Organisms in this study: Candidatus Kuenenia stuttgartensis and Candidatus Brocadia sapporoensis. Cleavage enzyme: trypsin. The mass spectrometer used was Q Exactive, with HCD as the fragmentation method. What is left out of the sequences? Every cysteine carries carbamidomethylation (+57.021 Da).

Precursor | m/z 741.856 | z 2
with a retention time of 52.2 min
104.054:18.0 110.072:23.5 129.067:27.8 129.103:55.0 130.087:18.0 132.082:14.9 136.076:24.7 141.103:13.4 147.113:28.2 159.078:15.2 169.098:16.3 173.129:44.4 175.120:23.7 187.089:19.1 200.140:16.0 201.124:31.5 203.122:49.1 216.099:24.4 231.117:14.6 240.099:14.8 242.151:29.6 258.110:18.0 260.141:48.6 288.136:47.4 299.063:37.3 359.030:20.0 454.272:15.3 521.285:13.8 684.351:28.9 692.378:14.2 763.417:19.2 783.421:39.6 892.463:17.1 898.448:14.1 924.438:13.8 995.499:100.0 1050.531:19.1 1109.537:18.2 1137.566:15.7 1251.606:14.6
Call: GTSQNPDVYFQGR[Methyl]
Posterior probability: 0.45
Close rivals: another sequence or form - 0.55
Observed mass: 1481.697 Da
Fragment matches:
136.076	imm. Y
159.078	b2
521.285	y4
684.351	y5
783.421	y6
898.448	y7
995.499	y8
1109.537	y9